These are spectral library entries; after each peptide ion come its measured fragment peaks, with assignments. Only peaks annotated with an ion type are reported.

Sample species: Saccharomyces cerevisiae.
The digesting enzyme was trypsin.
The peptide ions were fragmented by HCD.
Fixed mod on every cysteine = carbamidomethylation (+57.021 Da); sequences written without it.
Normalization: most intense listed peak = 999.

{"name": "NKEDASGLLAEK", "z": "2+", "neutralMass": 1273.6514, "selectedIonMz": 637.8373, "mzs": [102.055,129.103,130.087,147.114,225.136,226.120,243.147,258.147,276.157,329.185,347.195,354.180,355.164,371.232,372.191,442.270,444.212,460.280,470.192,487.219,558.256,572.303,573.365,580.816,628.832,629.325,630.387,702.310,717.420,788.457,815.395,885.477,903.484,928.480,999.518,1014.517,1032.527,1128.561], "intensities": [29,771,98,238,99,502,359,176,188,30,325,120,97,32,312,37,52,217,46,96,60,47,38,370,81,527,140,34,246,295,117,31,664,63,54,138,999,39], "ann": ["imm(E)","y(1)-H2O","y(1)-NH3","y(1)","b(2)-H2O","b(2)-NH3","b(2)","y(2)-H2O","y(2)","y(3)-H2O","y(3)","b(3)-H2O","b(3)-NH3","internal-SGLL","b(3)","y(4)-H2O","internal-KEDA","y(4)","b(4)-NH3","b(4)","b(5)","y(11)-NH3++","y(5)","y(11)++","parent-H2O++","parent-NH3++","y(6)","b(7)","y(7)","y(8)","b(8)","y(9)-H2O","y(9)","b(9)","b(10)","y(10)-H2O","y(10)","b(11)"]}
Reliability: secure

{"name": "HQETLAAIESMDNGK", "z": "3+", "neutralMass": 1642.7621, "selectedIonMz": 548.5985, "mzs": [102.055,110.072,129.103,147.114,204.136,266.127,318.181,340.675,433.208,496.217,564.249,591.292,609.305,651.281,680.341,733.368,751.378,762.314,780.324,864.462,893.409], "intensities": [103,148,143,180,150,111,309,140,240,215,184,111,307,585,712,114,999,227,631,101,135], "ann": ["imm(E)","imm(H)","y(1)-H2O","y(1)","y(2)","b(2)","y(3)","b(6)++","y(4)","b(4)","y(5)","b(5)-H2O","b(5)","y(6)","b(6)","b(7)-H2O","b(7)","y(7)-H2O","y(7)","b(8)","y(8)"]}
Reliability: secure

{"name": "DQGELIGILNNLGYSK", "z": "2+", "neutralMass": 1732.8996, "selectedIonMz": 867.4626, "mzs": [234.146,244.094,300.158,301.116,413.134,430.160,454.234,515.251,525.236,526.219,543.245,567.318,681.362,795.405,908.489,1021.574,1078.596,1191.681,1304.766,1490.829], "intensities": [93,342,138,187,103,314,170,73,90,101,248,79,84,189,358,123,999,384,196,85], "ann": ["y(2)","b(2)","internal-GEL","b(3)","b(4)-NH3","b(4)","y(4)","a(5)","b(5)-H2O","b(5)-NH3","b(5)","y(5)","y(6)","y(7)","y(8)","y(9)","y(10)","y(11)","y(12)","y(14)"]}
Reliability: secure